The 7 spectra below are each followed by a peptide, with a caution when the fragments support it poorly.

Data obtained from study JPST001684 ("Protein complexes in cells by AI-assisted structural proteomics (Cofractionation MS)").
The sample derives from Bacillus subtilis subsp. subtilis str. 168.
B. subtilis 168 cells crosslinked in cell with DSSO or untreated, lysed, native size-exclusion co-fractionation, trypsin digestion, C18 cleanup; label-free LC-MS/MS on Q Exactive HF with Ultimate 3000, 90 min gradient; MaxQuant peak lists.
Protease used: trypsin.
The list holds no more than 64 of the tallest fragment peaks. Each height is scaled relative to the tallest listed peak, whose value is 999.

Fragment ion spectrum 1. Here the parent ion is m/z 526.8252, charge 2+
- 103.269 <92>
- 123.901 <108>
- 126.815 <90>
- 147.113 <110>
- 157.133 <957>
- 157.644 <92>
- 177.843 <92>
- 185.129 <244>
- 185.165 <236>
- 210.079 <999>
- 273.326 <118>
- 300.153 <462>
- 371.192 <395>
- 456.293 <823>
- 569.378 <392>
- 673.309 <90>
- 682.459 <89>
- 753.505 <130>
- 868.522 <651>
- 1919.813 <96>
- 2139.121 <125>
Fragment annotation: 456.293 y4; 569.378 y5; 682.459 y6; 753.505 y7; 868.522 y8; 185.129 b2; 300.153 b3; 371.192 b4; 157.133 a2
Candidates: {"AIDALIPIGR(me)": 0.85}
Elemental formula: C48H85N13O13
Calculated mass: 1051.6390 Da
Precursor error: -3.0 ppm
Neutral mass: 1051.636 Da

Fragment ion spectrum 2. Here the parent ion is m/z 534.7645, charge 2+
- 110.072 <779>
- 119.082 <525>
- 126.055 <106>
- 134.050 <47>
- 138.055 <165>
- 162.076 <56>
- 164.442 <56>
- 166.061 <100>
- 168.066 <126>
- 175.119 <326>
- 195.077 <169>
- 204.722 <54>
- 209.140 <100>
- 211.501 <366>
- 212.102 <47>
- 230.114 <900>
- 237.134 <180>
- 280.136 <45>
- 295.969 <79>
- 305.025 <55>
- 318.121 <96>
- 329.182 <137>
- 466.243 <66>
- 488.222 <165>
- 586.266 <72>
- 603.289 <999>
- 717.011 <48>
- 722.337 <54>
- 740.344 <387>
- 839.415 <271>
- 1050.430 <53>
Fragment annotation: 175.119 y1; 603.289 y4; 740.344 y5; 839.415 y6; 230.114 b2; 329.182 b3; 466.243 b4; 488.222 y3-H2O; 586.266 y4-NH3; 722.337 y5-H2O; 212.102 b2-H2O; 209.140 VH-CO internal; 237.134 VH internal; 110.072 immonium H
Candidates: {"TQVHPW(ox)ER": 0.70}
Neutral mass: 1067.514 Da

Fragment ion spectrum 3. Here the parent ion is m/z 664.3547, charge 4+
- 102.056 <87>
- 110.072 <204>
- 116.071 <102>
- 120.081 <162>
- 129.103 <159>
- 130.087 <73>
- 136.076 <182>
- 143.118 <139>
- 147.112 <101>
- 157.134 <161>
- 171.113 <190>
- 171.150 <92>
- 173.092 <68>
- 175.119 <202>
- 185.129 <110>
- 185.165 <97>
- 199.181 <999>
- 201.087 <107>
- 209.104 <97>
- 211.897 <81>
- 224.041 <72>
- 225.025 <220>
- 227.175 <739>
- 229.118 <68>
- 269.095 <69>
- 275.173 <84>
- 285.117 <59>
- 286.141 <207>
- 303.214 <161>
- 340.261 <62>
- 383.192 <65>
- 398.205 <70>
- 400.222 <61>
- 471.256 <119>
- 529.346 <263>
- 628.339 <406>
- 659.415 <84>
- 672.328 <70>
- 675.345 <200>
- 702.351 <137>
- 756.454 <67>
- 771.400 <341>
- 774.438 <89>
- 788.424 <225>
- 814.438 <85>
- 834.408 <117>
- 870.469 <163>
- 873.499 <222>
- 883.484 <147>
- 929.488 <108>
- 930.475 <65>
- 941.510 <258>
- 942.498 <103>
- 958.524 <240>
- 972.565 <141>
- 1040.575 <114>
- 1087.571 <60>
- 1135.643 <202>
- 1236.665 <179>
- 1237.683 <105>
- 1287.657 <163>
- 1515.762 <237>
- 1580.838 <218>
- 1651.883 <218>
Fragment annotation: 175.119 y1; 303.214 y2; 675.345 y5; 788.424 y6; 958.524 y8; 1087.571 y9; 1287.657 y11; 1515.762 y13; 942.498 y17++; 185.129 b2; 672.328 b6; 771.400 b7; 870.469 b8; 941.510 b9; 471.256 b9++; 1040.575 b10; 883.484 y7-H2O; 157.134 a2; 286.141 LDG internal; 102.056 immonium E
Candidates: {"AIDRSEVVAVVLDGE(me)EGIIEQDKR": 0.75, "AIDRSEVVAVVLDGEE(me)GIIEQDKR": 0.05, "AIDRSEVVAVVLD(me)GEEGIIEQDKR": 0.05}
Localization is not certain.
Neutral mass: 2653.390 Da

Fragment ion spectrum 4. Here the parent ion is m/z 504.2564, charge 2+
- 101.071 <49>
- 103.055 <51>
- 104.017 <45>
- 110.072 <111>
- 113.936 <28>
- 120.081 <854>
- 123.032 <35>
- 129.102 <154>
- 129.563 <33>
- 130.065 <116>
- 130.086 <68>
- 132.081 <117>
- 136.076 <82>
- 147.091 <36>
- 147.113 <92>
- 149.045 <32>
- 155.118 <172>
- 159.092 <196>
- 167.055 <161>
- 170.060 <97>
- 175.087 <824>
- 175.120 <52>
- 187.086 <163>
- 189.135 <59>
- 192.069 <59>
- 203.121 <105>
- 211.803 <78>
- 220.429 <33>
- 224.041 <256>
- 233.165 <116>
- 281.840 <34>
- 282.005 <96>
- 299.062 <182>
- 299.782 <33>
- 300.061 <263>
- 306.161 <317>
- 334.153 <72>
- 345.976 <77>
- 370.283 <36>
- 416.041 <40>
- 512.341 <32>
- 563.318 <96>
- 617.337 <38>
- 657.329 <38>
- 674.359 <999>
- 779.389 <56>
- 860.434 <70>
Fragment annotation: 189.135 y1; 617.337 y5; 674.359 y6; 860.434 y7; 334.153 b2; 657.329 y6-NH3; 306.161 a2; 101.071 immonium Q; 120.081 immonium F; 159.092 immonium W
Candidates: {"FWGAQTQR(me)": 0.85}
Elemental formula: C46H66N14O12
Calculated mass: 1006.4985 Da
Precursor error: -0.2 ppm
Neutral mass: 1006.498 Da

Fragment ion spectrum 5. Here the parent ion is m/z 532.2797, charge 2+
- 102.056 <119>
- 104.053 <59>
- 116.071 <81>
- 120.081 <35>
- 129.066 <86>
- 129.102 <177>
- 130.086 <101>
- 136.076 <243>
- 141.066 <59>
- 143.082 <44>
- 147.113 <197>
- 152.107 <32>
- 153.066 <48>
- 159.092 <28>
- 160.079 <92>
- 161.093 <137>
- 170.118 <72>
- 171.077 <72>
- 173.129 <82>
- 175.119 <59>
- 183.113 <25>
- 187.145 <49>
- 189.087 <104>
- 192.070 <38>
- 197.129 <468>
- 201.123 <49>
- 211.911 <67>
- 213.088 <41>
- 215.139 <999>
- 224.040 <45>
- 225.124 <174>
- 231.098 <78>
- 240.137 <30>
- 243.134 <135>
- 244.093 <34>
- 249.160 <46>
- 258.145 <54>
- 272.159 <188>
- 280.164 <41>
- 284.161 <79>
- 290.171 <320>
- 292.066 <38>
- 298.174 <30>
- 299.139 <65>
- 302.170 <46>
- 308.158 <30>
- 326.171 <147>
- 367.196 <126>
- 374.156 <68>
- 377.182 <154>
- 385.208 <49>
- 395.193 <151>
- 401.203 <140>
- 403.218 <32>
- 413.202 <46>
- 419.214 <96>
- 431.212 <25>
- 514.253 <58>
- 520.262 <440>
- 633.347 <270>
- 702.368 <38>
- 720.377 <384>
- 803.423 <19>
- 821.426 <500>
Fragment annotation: 147.113 y1; 290.171 y2; 419.214 y3; 520.262 y4; 633.347 y5; 720.377 y6; 821.426 y7; 243.134 b2; 431.212 b4; 129.102 y1-H2O; 130.086 y1-NH3; 272.159 y2-H2O; 401.203 y3-H2O; 702.368 y6-H2O; 803.423 y7-H2O; 225.124 b2-H2O; 326.171 b3-H2O; 413.202 b4-H2O; 102.056 a1; 215.139 a2; 403.218 a4; 161.093 TS-CO internal; 171.077 TS-H2O internal; 173.129 SL-CO internal; 183.113 SL-H2O internal; 189.087 TS internal; 201.123 SL internal; 213.088 TE-H2O internal; 231.098 TE internal; 284.161 LTS-H2O internal; 302.170 LTS internal; 374.156 TEE(me) internal
Candidates: {"ELTSLTEE(me)K": 0.90}
Elemental formula: C45H78N10O19
Calculated mass: 1062.5445 Da
Precursor error: +0.4 ppm
Neutral mass: 1062.545 Da

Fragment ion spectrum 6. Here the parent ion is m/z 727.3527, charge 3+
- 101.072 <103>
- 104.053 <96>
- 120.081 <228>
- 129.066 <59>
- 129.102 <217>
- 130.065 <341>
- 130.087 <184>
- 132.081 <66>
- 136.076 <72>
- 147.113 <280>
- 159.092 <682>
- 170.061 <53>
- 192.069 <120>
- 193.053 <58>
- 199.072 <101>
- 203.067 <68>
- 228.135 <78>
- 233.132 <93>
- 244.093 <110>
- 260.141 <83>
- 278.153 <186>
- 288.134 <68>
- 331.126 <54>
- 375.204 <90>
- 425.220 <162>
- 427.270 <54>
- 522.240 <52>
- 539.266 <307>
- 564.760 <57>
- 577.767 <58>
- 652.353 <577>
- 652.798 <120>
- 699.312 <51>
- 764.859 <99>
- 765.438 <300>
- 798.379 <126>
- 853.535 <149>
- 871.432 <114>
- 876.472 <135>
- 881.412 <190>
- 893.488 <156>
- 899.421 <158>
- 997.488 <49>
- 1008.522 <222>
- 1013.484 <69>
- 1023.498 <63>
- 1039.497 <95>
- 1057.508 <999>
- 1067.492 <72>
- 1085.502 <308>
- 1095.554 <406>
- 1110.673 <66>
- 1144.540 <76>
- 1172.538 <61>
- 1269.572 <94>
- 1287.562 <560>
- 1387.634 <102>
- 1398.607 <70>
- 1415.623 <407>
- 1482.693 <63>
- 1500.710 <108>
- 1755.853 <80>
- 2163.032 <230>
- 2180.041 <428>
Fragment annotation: 147.113 y1; 278.153 y2; 425.220 y3; 539.266 y4; 652.353 y5; 765.438 y6; 893.488 y7; 1008.522 y8; 1095.554 y9; 199.072 b2; 798.379 b7; 899.421 b8; 1085.502 b9; 1172.538 b10; 1287.562 b11; 1415.623 b12; 764.859 b13++; 1755.853 b15; 129.102 y1-H2O; 130.087 y1-NH3; 522.240 y4-NH3; 876.472 y7-NH3; 881.412 b8-H2O; 1067.492 b9-H2O; 577.767 b10-H2O++; 1269.572 b11-H2O; 1398.607 b12-NH3; 699.312 b12-H2O++; 871.432 a8; 1057.508 a9; 1144.540 a10; 1387.634 a12; 2180.041 prec; 203.067 SD internal; 228.135 LN internal; 244.093 DQ internal; 260.141 TW-CO internal; 288.134 TW internal; 331.126 SDQ internal; 375.204 LNF internal; 101.072 immonium Q; 104.053 immonium M; 120.081 immonium F; 159.092 immonium W
Candidates: {"TN(-nh3)GKREETWSDQILNFMK": 0.50}
Neutral mass: 2179.036 Da

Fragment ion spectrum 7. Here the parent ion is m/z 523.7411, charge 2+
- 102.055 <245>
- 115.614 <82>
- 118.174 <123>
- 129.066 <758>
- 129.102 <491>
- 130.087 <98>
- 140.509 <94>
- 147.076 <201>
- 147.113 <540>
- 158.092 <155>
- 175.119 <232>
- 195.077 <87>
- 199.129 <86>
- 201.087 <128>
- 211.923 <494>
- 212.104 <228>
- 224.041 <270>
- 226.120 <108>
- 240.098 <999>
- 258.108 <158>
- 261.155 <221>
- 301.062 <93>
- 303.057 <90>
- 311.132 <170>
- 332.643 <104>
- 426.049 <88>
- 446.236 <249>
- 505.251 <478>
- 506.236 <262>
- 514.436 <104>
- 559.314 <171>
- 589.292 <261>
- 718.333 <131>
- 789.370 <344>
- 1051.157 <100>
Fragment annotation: 147.113 y1; 261.155 y2; 446.236 y4; 589.292 y5; 718.333 y6; 789.370 y7; 258.108 b2; 129.102 y1-H2O; 130.087 y1-NH3; 240.098 b2-H2O; 311.132 b3-H2O; 102.055 a1; 201.087 AE internal
Candidates: {"EQAEE(me)NANK": 0.90}
Elemental formula: C41H67N13O19
Calculated mass: 1045.4676 Da
Precursor error: +0.0 ppm
Neutral mass: 1045.468 Da